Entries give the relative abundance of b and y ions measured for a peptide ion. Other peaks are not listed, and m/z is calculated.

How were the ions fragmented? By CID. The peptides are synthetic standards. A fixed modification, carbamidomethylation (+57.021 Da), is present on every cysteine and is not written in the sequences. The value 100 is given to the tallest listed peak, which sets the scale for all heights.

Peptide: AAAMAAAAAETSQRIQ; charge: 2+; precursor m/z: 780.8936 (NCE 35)
(260.16 | 4) "y2" | (416.26 | 7) "y3" | (487.23 | 2) "b6" | (544.32 | 5) "y4" | (558.27 | 4) "b7" |
(629.31 | 6) "b8" | (631.35 | 6) "y5" | (651.32 | 100) "b14^2+" | (700.34 | 5) "b9" | (707.86 | 39) "b15^2+" |
(709.86 | 1) "y14^2+" | (732.40 | 5) "y6" | (829.39 | 5) "b10" | (861.44 | 5) "y7" | (930.43 | 8) "b11" |
(932.48 | 6) "y8" | (1003.52 | 4) "y9" | (1017.47 | 3) "b12" | (1074.55 | 2) "y10" | (1145.53 | 6) "b13" |
(1301.63 | 15) "b14" | (1414.71 | 19) "b15"

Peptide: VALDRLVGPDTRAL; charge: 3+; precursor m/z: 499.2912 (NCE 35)
(171.11 | 8) "b2" | (284.20 | 2) "b3" | (334.71 | 3) "b6^2+" | (336.69 | 22) "y6^2+" | (365.20 | 32) "y7^2+" |
(384.24 | 11) "b7^2+" | (399.22 | 6) "b4" | (412.75 | 4) "b8^2+" | (414.73 | 4) "y8^2+" | (460.29 | 7) "y4" |
(461.28 | 6) "b9^2+" | (471.27 | 10) "y9^2+" | (518.79 | 2) "b10^2+" | (549.32 | 4) "y10^2+" | (555.32 | 1) "b5" |
(569.32 | 2) "b11^2+" | (575.31 | 5) "y5" | (606.84 | 14) "y11^2+" | (663.38 | 100) "y12^2+" | (668.41 | 9) "b6" |
(672.37 | 6) "y6" | (682.89 | 11) "b13^2+" | (698.90 | 41) "y13^2+" | (729.39 | 23) "y7" | (767.48 | 17) "b7" |
(824.50 | 7) "b8" | (828.46 | 1) "y8"

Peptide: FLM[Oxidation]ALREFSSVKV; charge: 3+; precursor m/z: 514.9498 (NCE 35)
(216.64 | 2) "y4^2+" | (246.18 | 1) "y2" | (261.16 | 7) "b2" | (345.25 | 2) "y3" | (374.71 | 3) "b6^2+" |
(398.22 | 16) "y7^2+" | (408.20 | 5) "b3" | (432.28 | 4) "y4" | (439.23 | 4) "b7^2+" | (476.27 | 12) "y8^2+" |
(479.23 | 5) "b4" | (532.81 | 5) "y9^2+" | (556.28 | 2) "b9^2+" | (568.33 | 13) "y10^2+" | (592.32 | 2) "b5" |
(599.80 | 1) "b10^2+" | (641.84 | 100) "y11^2+" | (649.33 | 2) "b11^2+" | (666.38 | 2) "y6" | (698.39 | 13) "y12^2+" |
(713.38 | 4) "b12^2+" | (795.42 | 1) "y7" | (877.46 | 1) "b7"

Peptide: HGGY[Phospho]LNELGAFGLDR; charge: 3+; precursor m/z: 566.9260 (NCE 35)
(175.12 | 5) "y1" | (248.07 | 2) "b4^2+" | (290.15 | 8) "y2" | (304.16 | 3) "y5^2+" | (339.68 | 3) "y6^2+" |
(361.64 | 3) "b6^2+" | (368.19 | 7) "y7^2+" | (403.23 | 12) "y3" | (424.73 | 16) "y8^2+" | (426.16 | 29) "b7^2+" |
(460.25 | 78) "y4" | (482.70 | 72) "b8^2+" | (489.26 | 16) "y9^2+" | (495.14 | 5) "b4" | (511.21 | 51) "b9^2+" |
(546.73 | 100) "b10^2+" | (602.82 | 2) "y11^2+" | (607.32 | 35) "y5" | (608.22 | 10) "b5" | (620.26 | 48) "b11^2+" |
(648.77 | 28) "b12^2+" | (678.36 | 28) "y6" | (705.32 | 19) "b13^2+" | (722.27 | 10) "b6" | (735.38 | 74) "y7" |
(752.85 | 5) "y13^2+" | (762.83 | 8) "b14^2+" | (781.36 | 2) "y14^2+" | (848.46 | 5) "y8" | (851.31 | 33) "b7" |
(964.39 | 1) "b8" | (1021.41 | 2) "b9" | (1092.45 | 11) "b10"

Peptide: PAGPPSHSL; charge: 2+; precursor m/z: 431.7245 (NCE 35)
(132.10 | 7) "y1" | (169.10 | 31) "b2" | (219.13 | 12) "y2" | (226.12 | 19) "b3" | (319.17 | 3) "y6^2+" |
(323.17 | 30) "b4" | (347.68 | 10) "y7^2+" | (356.19 | 10) "y3" | (366.18 | 83) "b8^2+" | (383.20 | 5) "y8^2+" |
(420.22 | 13) "b5" | (443.22 | 4) "y4" | (507.26 | 5) "b6" | (540.28 | 10) "y5" | (637.33 | 25) "y6" |
(644.32 | 15) "b7" | (694.35 | 100) "y7" | (731.35 | 6) "b8" | (765.39 | 20) "y8"

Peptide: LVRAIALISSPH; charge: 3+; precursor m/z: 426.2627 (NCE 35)
(156.08 | 11) "y1" | (170.58 | 4) "y3^2+" | (185.13 | 7) "b3^2+" | (213.16 | 4) "b2" | (253.13 | 49) "y2" |
(270.64 | 51) "y5^2+" | (277.19 | 4) "b5^2+" | (312.71 | 27) "b6^2+" | (327.18 | 29) "y6^2+" | (340.16 | 25) "y3" |
(362.70 | 13) "y7^2+" | (369.26 | 100) "b3" | (454.76 | 4) "y9^2+" | (469.31 | 22) "b9^2+" | (512.83 | 9) "b10^2+" |
(532.81 | 5) "y10^2+" | (540.28 | 69) "y5" | (553.38 | 15) "b5" | (561.36 | 5) "b11^2+" | (582.35 | 20) "y11^2+" |
(624.42 | 33) "b6" | (653.36 | 9) "y6" | (724.40 | 5) "y7" | (737.50 | 80) "b7"

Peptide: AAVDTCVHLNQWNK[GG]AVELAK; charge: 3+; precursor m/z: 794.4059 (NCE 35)
(242.15 | 5) "b3" | (315.69 | 4) "y6^2+" | (331.23 | 9) "y3" | (357.18 | 9) "b4" | (436.76 | 5) "y7^2+" |
(458.22 | 5) "b5" | (460.28 | 14) "y4" | (484.24 | 5) "b9^2+" | (493.79 | 7) "y8^2+" | (541.26 | 2) "b10^2+" |
(559.34 | 12) "y5" | (586.82 | 9) "y9^2+" | (605.29 | 9) "b11^2+" | (618.26 | 4) "b6" | (630.38 | 27) "y6" |
(650.85 | 7) "y10^2+" | (698.33 | 7) "b12^2+" | (707.88 | 29) "y11^2+" | (717.32 | 16) "b7" | (755.35 | 16) "b13^2+" |
(764.42 | 20) "y12^2+" | (832.95 | 45) "y13^2+" | (854.38 | 5) "b8" | (872.52 | 18) "y7" | (876.42 | 16) "b14^2+" |
(882.48 | 21) "y14^2+" | (911.94 | 11) "b15^2+" | (961.47 | 9) "b16^2+" | (962.50 | 52) "y15^2+" | (967.47 | 14) "b9" |
(986.56 | 18) "y8" | (1013.02 | 48) "y16^2+" | (1025.99 | 12) "b17^2+" | (1070.53 | 100) "y17^2+" | (1081.51 | 11) "b10" |
(1082.53 | 14) "b18^2+" | (1118.05 | 9) "b19^2+" | (1120.07 | 57) "y18^2+" | (1155.59 | 4) "y19^2+" | (1172.64 | 11) "y9" |
(1209.57 | 11) "b11" | (1395.65 | 7) "b12" | (1414.74 | 4) "y11"

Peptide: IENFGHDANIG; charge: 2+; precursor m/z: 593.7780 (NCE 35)
(189.12 | 4) "y2" | (243.13 | 7) "b2" | (303.17 | 2) "y3" | (357.18 | 4) "b3" | (442.70 | 1) "b8^2+" |
(472.71 | 1) "y9^2+" | (499.72 | 72) "b9^2+" | (504.25 | 4) "b4" | (537.24 | 2) "y10^2+" | (556.26 | 100) "b10^2+" |
(683.31 | 6) "y7" | (698.33 | 4) "b6" | (813.35 | 4) "b7" | (830.38 | 5) "y8" | (884.39 | 11) "b8" |
(944.42 | 17) "y9" | (998.43 | 82) "b9"

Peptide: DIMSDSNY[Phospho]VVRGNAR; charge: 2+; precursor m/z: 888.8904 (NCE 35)
(360.20 | 4) "y3" | (386.23 | 3) "y7^2+" | (417.22 | 22) "y4" | (447.19 | 1) "b4" | (507.75 | 3) "y8^2+" |
(562.22 | 2) "b5" | (564.77 | 2) "y9^2+" | (573.32 | 8) "y5" | (608.29 | 100) "y10^2+" | (649.25 | 3) "b6" |
(665.80 | 10) "y11^2+" | (672.39 | 7) "y6" | (709.29 | 22) "b12^2+" | (766.32 | 13) "b13^2+" | (771.46 | 10) "y7" |
(774.83 | 26) "y13^2+" | (801.83 | 1) "b14^2+" | (831.38 | 94) "y14^2+" | (1006.32 | 4) "b8" | (1014.49 | 5) "y8" |
(1105.39 | 1) "b9" | (1128.53 | 2) "y9" | (1204.46 | 1) "b10" | (1215.56 | 10) "y10" | (1330.59 | 2) "y11" |
(1360.56 | 8) "b11" | (1417.58 | 5) "b12" | (1531.62 | 3) "b13" | (1602.66 | 4) "b14"